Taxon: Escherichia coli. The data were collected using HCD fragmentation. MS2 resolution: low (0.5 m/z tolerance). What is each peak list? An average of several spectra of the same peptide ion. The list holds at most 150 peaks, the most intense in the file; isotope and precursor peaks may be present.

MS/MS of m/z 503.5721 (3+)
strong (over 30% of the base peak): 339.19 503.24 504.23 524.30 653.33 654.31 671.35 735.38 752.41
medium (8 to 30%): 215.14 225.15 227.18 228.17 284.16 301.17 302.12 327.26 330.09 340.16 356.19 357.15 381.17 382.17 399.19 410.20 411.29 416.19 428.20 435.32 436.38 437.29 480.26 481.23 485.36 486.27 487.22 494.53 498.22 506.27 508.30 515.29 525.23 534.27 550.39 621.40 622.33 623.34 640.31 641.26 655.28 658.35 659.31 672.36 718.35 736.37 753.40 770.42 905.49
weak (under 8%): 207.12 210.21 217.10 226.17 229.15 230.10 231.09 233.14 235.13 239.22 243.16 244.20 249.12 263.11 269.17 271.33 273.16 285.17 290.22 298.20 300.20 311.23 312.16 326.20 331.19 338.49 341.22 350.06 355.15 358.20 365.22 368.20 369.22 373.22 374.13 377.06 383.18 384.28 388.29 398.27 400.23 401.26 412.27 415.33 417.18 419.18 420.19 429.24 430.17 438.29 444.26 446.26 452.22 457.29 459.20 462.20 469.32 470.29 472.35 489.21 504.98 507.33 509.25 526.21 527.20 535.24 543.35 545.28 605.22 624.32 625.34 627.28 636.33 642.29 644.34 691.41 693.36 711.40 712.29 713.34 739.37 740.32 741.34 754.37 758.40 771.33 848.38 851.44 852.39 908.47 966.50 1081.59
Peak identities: {"290.22": "y2+ +DR", "437.29": "y3+ +F", "524.30": "y4+ +S", "671.35": "y5+ +F", "770.42": "y6+ +V", "435.32": "y7++ +V", "550.39": "y9++ +DD", "225.15": "b2+ +E(-18.01)L", "339.19": "b3+ +N", "410.20": "b4+ +A", "640.31": "b6+ +DD", "739.37": "b7+ +V", "273.16": "y2-NH3+", "506.27": "y4-H2O+", "653.33": "y5-H2O+", "311.23": "a3+", "438.29": "y3+ 13C", "654.31": "y5-H2O+ 13C", "672.36": "y5+ 13C", "771.33": "y6+ 13C"}
Top hit: E(-18.01)LNADDVVFSFDR
Probability correct: 99%
Mods: cyclisation to pyroglutamate on E1; Formula: C67H97N17O23; Calculated mass: 1507.6943 Da; Explained intensity: 28%; Cleavages seen: 9 of 12; From protein: Dipeptide-binding protein (dppA, P23847); Residues the ladder does not order: E1-L2, D12-R13